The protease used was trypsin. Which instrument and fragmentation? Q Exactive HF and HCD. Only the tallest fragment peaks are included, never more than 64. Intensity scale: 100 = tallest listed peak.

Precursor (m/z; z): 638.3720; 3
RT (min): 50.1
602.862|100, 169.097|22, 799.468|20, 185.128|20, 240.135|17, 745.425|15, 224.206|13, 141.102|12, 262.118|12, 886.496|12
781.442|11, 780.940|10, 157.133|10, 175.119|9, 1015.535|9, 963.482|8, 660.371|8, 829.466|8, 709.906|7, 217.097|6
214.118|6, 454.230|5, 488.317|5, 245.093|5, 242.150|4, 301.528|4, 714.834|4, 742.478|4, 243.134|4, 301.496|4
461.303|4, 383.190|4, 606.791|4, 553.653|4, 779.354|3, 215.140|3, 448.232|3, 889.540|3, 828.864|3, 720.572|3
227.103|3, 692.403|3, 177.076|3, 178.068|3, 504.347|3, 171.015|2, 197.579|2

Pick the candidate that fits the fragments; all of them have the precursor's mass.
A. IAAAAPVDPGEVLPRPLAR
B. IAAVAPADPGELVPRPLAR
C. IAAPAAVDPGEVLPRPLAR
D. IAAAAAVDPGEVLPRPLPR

C, IAAPAAVDPGEVLPRPLAR. In terms of matched b and y ions, the counts are 7 for A, 6 for B, 9 for C and 3 for D.

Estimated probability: 0.99
Identified fragments:
y1+ 175.119
y8++ 461.303
y11++ 602.862
y12++ 660.371
y13++ 709.906
y14++ 745.425
y15++ 780.940
y16++ 829.466
b2+ 185.128
a2+ 157.133
int AP-CO 141.102
int AP 169.097
int AAP 240.135
int AAV 242.150
int AVDP 383.190
int PAAVD 454.230
y15++ iso1 781.442